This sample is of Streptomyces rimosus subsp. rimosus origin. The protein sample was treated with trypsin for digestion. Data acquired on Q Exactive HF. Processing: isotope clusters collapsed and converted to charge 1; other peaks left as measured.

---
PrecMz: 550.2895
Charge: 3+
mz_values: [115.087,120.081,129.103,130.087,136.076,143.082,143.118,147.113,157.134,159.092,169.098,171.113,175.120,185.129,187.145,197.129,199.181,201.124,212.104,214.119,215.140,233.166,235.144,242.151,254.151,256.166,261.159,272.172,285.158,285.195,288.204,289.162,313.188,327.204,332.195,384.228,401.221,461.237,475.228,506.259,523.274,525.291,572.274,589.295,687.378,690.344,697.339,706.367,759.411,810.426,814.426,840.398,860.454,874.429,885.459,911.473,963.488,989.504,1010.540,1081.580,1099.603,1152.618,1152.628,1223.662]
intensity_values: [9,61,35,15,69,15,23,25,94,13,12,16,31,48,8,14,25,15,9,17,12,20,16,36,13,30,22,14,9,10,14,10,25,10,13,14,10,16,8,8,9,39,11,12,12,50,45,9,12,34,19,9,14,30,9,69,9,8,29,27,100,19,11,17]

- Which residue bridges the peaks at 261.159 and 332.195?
  Difference 71.036, in line with alanine (A) (residue mass 71.037).

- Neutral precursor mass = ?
  1647.847 Da, obtained as 3 × (m/z − 1.00728).

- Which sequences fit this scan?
  IFASLQEGITQENAK [0.99]

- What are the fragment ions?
  120.081 imm(F), 690.344 y6, 129.103 y1-H2O, 147.113 y1, 261.159 b2, 233.166 a2, 461.237 y4, 130.087 y1-NH3, 201.124 y2-NH3, 860.454 y8, 332.195 b3, 589.295 y5, 572.274 y5-NH3, 401.221 b4-H2O, 989.504 y9

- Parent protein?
  Nucleotide-binding protein SRIMR7_22155 (SRIMR7_22155, A0ABY3Z4V3), residues 93 to 107.

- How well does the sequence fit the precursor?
  The error is -0.1 ppm, given a calculated m/z of 550.2895.